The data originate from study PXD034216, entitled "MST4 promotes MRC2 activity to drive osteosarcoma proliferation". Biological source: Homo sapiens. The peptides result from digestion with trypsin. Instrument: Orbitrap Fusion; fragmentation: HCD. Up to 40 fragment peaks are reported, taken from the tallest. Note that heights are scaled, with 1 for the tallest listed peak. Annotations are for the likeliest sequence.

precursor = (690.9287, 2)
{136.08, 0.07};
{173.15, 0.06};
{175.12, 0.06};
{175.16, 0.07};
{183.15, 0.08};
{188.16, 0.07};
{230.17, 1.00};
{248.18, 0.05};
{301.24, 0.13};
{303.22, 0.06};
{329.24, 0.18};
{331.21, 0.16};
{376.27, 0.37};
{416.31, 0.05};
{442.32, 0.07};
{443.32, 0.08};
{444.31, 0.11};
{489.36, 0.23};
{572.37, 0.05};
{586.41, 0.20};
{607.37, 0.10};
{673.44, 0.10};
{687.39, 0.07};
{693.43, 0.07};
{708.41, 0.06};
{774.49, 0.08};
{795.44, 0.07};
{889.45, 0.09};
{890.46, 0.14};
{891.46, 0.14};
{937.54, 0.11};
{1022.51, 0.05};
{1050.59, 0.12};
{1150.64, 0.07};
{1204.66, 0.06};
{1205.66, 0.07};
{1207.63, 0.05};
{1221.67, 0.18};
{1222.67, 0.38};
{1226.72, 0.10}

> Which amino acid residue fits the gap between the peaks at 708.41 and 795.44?
Peak-to-peak difference 87.03; matches serine (S), residue mass 87.03.

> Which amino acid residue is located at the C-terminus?
Lysine (K)

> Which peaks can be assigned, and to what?
Imm-Y (136.08), cleaved tag (230.17), a(1) (303.22), b(1) (331.21), y(1) (376.27), a(2) (416.31), b(2) (444.31), y(2) (489.36), y(3) (586.41), b(3) (607.37), y(4) (673.44), b(4) (708.41), y(5) (774.49), b(5) (795.44), y(6) (937.54)

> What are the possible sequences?
[+229.1629]-TIYTSPIK[+229.1629]
P(correct): 0.99
Alternatives: none found

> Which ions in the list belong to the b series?
b1, b2, b3, b4 and b5.

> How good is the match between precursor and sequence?
We calculate m/z 690.9288, so the error is -0.1 ppm.

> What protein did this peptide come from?
Superkiller complex protein 2 (SKIC2, Q15477), residues 356 to 363.